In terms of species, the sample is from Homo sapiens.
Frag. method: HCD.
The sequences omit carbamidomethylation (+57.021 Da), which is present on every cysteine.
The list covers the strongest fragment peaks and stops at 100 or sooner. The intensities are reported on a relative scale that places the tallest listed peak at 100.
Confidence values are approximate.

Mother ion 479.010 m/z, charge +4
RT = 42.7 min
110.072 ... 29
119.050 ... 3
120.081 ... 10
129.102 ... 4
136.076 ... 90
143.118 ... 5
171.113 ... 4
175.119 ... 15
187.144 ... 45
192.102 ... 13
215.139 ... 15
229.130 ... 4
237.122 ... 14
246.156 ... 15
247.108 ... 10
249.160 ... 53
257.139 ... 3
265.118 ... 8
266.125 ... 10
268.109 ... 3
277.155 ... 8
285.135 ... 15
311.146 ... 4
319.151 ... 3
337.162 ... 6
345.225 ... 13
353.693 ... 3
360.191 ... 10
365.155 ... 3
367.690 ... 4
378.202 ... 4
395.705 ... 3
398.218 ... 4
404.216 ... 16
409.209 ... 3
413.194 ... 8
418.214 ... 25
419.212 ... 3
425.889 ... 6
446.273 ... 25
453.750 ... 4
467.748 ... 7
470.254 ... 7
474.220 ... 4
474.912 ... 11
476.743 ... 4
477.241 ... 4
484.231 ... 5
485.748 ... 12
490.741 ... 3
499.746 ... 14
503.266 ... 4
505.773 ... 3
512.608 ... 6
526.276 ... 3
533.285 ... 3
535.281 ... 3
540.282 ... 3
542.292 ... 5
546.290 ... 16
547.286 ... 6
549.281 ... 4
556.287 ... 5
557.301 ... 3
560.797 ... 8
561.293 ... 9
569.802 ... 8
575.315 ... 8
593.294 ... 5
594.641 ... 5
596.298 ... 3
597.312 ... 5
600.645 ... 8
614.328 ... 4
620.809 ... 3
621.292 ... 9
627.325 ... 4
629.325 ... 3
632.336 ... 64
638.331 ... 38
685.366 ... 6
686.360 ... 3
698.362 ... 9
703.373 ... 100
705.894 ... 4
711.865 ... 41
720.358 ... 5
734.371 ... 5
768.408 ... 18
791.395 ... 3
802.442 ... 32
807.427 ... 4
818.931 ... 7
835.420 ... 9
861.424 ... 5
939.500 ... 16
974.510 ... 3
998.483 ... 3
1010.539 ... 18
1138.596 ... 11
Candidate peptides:
1) LYTLFHQAHVAGETVAR | fairly high
Chemical formula: C87H133N25O24
Calculated mass: 1911.9955 Da
Peak identities: 110.072 (immonium H); 120.081 (immonium F); 136.076 (immonium Y); 143.118 (internal VA-CO); 171.113 (internal VA); 175.119 (y1); 187.144 (internal TL-CO); 215.139 (internal TL); 229.130 (y2-NH3); 237.122 (internal YT-CO); 246.156 (y2); 247.108 (internal YT-H2O); 249.160 (a2); 257.139 (internal FH-CO); 265.118 (internal YT); 266.125 (internal HQ); 277.155 (b2); 285.135 (internal FH); 337.162 (internal HQA); 345.225 (y3); 360.191 (b3-H2O); 378.202 (b3); 398.218 (internal LFH); 404.216 (b10^3+); 413.194 (internal FHQ); 425.889 (y12^3+); 446.273 (y4); 470.254 (y9^2+); 474.220 (internal HQAH); 474.912 (y13^3+); 484.231 (internal FHQA); 505.773 (y10^2+); 512.608 (y14^3+); 526.276 (internal LFHQ); 546.290 (y15^3+); 547.286 (b9-H2O^2+); 556.287 (b9^2+); 557.301 (y5-H2O); 560.797 (y11-H2O^2+); 561.293 (y11-NH3^2+); 569.802 (y11^2+); 575.315 (y5); 597.312 (b10-NH3^2+); 600.645 (y16^3+); 614.328 (y6-H2O); 629.325 (y12-H2O^2+); 632.336 (y6); 638.331 (y12^2+); 685.366 (y7-H2O); 703.373 (y7); 711.865 (y13^2+); 734.371 (b13^2+); 768.408 (y14^2+); 802.442 (y8); 818.931 (y15^2+); 939.500 (y9); 974.510 (b8); 1010.539 (y10); 1138.596 (y11)